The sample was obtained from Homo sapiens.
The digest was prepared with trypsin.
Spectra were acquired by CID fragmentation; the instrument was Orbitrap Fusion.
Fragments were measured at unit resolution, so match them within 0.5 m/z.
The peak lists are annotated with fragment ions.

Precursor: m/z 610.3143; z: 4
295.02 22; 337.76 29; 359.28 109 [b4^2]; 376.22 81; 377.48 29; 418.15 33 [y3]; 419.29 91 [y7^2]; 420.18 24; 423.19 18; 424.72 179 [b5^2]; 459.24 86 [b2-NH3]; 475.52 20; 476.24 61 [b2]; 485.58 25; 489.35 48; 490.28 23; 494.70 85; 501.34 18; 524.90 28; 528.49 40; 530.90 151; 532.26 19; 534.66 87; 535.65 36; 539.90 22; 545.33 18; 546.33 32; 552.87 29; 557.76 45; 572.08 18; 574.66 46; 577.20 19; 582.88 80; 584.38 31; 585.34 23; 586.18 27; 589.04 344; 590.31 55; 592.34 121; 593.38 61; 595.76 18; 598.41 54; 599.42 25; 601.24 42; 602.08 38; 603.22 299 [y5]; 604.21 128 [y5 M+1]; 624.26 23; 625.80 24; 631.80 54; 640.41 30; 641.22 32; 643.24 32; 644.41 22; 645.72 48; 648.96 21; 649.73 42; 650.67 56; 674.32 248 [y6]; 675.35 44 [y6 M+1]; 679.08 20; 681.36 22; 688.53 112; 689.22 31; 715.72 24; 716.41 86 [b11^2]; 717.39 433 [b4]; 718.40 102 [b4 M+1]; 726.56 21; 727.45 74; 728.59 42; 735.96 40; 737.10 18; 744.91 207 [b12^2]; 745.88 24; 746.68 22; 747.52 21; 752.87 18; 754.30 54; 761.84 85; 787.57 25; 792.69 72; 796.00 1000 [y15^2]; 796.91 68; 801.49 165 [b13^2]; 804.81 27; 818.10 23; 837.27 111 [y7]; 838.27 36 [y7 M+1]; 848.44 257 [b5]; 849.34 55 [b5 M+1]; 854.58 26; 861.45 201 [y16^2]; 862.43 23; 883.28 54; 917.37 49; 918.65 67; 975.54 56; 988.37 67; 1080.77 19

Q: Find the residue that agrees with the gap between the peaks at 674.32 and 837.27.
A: With a residue mass of 163.06, tyrosine (Y) matches the gap of 162.95.

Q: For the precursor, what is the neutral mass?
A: Subtract 1.00728 from the m/z and multiply the result by 4: 2437.228 Da.

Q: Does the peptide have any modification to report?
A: Yes. Mods: a TMT 6/10/11-plex tag on the N-terminus.

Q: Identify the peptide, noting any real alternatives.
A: [TMT6plex]-VFLQMPSEQAAGLYAGQYVH, 0.99